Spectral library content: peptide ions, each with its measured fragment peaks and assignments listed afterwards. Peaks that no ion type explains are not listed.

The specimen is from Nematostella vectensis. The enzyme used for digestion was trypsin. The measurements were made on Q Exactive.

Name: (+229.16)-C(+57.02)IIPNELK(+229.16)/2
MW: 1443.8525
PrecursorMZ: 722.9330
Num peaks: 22
212.10 2 internal PN
230.17 52 cleaved tag
341.14 6 internal PNE
362.20 12 a1
376.27 29 y1
390.20 53 b1
454.23 3 internal IPNE
475.29 18 a2
489.36 17 y2
503.28 59 b2
588.37 11 a3
616.37 62 b3
618.40 7 y3
714.42 6 p-NH3++
732.44 6 y4
811.48 2 y5-H2O
827.46 3 b5
829.49 100 y5
942.58 17 y6
956.50 8 b6
1055.66 7 y7
1069.59 4 b7
Estimated confidence: 0.99

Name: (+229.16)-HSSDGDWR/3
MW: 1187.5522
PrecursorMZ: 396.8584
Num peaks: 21
110.07 17 imm. H
112.09 7 imm. R-NH3
147.08 7 internal SS-CO
157.06 11 internal SS-H2O
158.09 11 y1-NH3
175.07 4 internal SS
175.12 34 y1
230.17 50 cleaved tag
339.23 80 a1
344.17 10 y2-NH3
361.20 100 y2
367.23 90 b1
426.26 9 a2
436.25 18 b2-H2O
454.26 16 b2
476.22 4 y3
523.28 16 b3-H2O
533.24 14 y4
638.31 6 b4-H2O
656.32 6 b4
735.30 4 y6
Estimated confidence: 0.99

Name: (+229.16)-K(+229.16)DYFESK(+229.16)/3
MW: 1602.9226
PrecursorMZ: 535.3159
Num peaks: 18
120.08 10 imm. F
136.08 8 imm. Y
230.17 60 cleaved tag
376.27 15 y1
463.31 21 y2
559.43 8 a1
587.43 7 b1
592.35 14 y3
702.45 100 b2
739.42 12 y4
837.52 5 a3
865.52 12 b3
902.48 20 y5
984.59 15 a4
1012.58 10 b4
1017.50 5 y6
1113.63 9 a5
1141.63 17 b5
Estimated confidence: 0.99

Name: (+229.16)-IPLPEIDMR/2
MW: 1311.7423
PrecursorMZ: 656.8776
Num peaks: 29
104.05 3 imm. M
112.09 3 imm. R-NH3
158.09 5 y1-NH3
175.12 19 y1
183.15 5 internal PL-CO
199.11 3 internal PE-CO
211.14 4 internal PL
227.10 10 internal PE
230.17 88 cleaved tag
289.13 7 y2-NH3
306.16 100 y2
315.26 46 a1
340.18 5 internal LPE
343.25 47 b1
404.16 2 y3-NH3
421.18 2 y3
437.24 3 internal PLPE
440.31 4 b2
455.21 17 internal PEID
525.39 3 a3
534.27 5 y4
553.39 13 b3
665.35 4 internal PLPEID
743.34 4 y6-NH3
760.36 8 y6
779.48 6 b5
953.47 2 y8-NH3
970.50 56 y8
1007.59 9 b7
Estimated confidence: 0.99

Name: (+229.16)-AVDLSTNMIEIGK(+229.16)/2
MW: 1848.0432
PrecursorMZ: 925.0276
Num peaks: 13
230.17 100 cleaved tag
273.21 12 a1
301.21 23 b1
376.27 38 y1
400.27 13 b2
433.30 31 y2
515.30 46 b3
546.38 14 y3
628.38 8 b4
675.42 10 y4
715.42 10 b5
930.51 10 b7
1061.54 9 b8
Estimated confidence: 0.99

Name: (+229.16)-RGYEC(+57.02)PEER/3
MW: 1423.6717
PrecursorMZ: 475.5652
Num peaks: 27
102.06 43 imm. E
112.09 22 imm. R-NH3
133.04 53 imm. C(cam)
136.08 29 imm. Y
158.09 15 y1-NH3
175.12 100 y1
193.64 10 b1++
199.11 9 internal PE-CO
227.10 19 internal PE
230.17 22 cleaved tag
304.16 81 y2
415.30 12 a2
426.27 17 b2-NH3
433.20 13 y3
530.26 91 y4
578.36 16 a3
589.33 37 b3-NH3
690.29 24 y5
707.40 41 a4
718.37 31 b4-NH3
735.40 42 b4
867.43 52 a5
895.43 52 b5
992.48 12 b6
1093.53 41 a7
1121.52 52 b7
1250.56 13 b8
Estimated confidence: 0.99